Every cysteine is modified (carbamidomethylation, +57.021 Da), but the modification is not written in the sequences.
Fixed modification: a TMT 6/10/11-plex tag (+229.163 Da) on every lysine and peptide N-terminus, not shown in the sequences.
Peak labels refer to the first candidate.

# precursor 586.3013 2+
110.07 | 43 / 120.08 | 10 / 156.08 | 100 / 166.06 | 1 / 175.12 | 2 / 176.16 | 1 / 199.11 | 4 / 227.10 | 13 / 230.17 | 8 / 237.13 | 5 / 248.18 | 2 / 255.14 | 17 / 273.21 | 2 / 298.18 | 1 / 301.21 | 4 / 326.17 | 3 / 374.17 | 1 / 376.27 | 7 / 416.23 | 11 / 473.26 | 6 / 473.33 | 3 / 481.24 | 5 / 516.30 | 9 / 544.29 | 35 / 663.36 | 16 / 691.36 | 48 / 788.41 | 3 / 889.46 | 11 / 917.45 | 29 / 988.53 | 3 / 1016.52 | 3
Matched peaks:
- immonium H, 110.07
- immonium F, 120.08
- y1, 156.08
- PE-CO internal, 199.11
- PE internal, 227.10
- cleaved tag, 230.17
- y2-H2O, 237.13
- y2, 255.14
- a1, 273.21
- b1, 301.21
- PEV internal, 326.17
- FPE internal, 374.17
- b2, 416.23
- b3, 473.26
- y4, 481.24
- a4, 516.30
- b4, 544.29
- a5, 663.36
- b5, 691.36
- b6, 788.41
- a7, 889.46
- b7, 917.45
- a8, 988.53
- b8, 1016.52
Top hit: ADGAFPEVH
Confidence: confident
Modifications: only the fixed ones
Monoisotopic mass: 1170.5872 Da
Mass error: +0.7 ppm
Cleavages seen: 8 of 8
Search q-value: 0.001
Protein's organism: Nematostella vectensis
Measured neutral mass: 1170.588 Da
Specificity: one end was not made by the enzyme
Residues whose order the peaks leave open: none

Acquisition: Derived from Nematostella vectensis. Recorded for this sample: material: decellularized mesoglea (extracellular matrix). Peptides were produced with trypsin as the protease. The data come from Q Exactive.